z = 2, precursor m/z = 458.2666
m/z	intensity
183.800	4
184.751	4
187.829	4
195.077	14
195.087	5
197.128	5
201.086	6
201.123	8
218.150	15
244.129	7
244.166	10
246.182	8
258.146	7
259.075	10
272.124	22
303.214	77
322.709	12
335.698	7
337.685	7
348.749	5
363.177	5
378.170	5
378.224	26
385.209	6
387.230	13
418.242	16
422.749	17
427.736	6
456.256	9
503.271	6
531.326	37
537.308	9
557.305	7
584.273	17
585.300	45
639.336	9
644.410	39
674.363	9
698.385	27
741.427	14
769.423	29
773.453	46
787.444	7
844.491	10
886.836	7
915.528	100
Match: AAELLDKR
Reliability: secure, 99%
Modified residues: none
Precursor error: +0.1 ppm
Share of listed intensity explained: 57%
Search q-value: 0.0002
From protein: Exosome complex exonuclease DIS3 (DIS3, Q08162)
Location: 441-448
Order not fixed by the main ion series: K7-R8
Peak labels: prec (915.528) | y(2) (303.214) | y(6) (773.453) | y(5) (644.410) | y(4) (531.326) | y(6)-H2O 2+ (378.224) | b(3) (272.124) | y(7) 2+ (422.749) | y(3) (418.242) | y(6) 2+ (387.230) | y(5) 2+ (322.709) | y(7) (844.491) | a(3) (244.129) | b(4) (385.209) | internal AE (201.086)

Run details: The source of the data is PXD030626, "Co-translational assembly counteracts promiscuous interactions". Biological source: Saccharomyces cerevisiae. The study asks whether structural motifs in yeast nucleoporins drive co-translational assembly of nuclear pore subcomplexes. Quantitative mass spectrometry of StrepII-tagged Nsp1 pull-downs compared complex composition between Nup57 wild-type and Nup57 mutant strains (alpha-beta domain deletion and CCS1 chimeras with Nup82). Experimental condition: material: affinity pull-down eluate. Protease for the digest: trypsin. Acquired on Orbitrap Fusion Lumos. Fragment peaks have been charge-reduced to 1+ wherever their charge could be determined.